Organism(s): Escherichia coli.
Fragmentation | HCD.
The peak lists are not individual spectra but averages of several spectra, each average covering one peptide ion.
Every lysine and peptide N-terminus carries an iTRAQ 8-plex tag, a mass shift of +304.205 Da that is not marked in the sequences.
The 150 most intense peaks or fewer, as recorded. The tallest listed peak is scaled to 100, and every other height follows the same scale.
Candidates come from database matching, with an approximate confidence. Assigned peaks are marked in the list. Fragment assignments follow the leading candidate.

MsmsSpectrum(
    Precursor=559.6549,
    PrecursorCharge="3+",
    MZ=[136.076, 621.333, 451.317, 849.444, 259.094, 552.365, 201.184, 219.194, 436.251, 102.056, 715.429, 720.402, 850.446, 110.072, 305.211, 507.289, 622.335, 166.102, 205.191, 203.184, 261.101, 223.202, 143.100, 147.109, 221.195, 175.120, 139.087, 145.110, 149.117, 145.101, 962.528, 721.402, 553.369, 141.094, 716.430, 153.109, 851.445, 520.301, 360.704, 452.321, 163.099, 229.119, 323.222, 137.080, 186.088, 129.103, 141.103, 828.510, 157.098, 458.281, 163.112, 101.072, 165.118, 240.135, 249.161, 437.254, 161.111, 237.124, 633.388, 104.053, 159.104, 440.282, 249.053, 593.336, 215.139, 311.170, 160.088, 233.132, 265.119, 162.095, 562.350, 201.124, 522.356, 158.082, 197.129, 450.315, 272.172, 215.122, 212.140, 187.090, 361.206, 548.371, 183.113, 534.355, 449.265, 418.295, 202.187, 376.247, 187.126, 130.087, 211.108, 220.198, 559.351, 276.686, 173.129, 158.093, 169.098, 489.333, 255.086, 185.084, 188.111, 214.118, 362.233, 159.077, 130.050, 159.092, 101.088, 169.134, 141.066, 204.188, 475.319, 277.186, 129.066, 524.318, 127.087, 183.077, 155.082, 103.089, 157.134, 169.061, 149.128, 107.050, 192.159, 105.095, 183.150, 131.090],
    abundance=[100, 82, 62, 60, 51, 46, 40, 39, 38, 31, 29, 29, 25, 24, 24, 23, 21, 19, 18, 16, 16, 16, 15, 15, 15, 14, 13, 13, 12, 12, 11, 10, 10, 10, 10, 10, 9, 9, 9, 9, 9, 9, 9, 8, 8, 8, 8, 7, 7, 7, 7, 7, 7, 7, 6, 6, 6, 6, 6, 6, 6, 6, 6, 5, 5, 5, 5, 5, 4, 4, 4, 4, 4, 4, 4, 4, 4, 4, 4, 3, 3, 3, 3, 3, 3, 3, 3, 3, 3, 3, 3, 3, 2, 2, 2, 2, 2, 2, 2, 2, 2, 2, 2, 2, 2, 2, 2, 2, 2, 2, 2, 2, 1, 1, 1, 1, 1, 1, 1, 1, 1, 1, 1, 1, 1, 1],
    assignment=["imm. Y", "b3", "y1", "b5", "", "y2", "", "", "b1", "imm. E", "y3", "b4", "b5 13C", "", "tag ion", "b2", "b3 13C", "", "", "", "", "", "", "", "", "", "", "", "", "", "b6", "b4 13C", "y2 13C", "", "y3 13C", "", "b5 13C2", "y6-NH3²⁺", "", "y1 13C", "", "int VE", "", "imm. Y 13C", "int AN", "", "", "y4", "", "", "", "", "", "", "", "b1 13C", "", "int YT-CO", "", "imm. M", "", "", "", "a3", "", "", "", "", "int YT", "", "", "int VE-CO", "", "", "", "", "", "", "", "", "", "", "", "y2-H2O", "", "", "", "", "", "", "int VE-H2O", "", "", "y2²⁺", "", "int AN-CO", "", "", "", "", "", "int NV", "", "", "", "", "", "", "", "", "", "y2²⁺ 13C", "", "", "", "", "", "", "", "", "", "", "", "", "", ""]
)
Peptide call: MANVEIYTK [confident, 99%]
PTMs: only the fixed ones
Chemical formula: C61[13C]14H125N17[15N]2O21S
Calculated monoisotopic mass: 1675.9429 Da
Explained intensity: 54%
Bond coverage: 8 of 8
Species: Escherichia coli
Order not shown by the fragments: none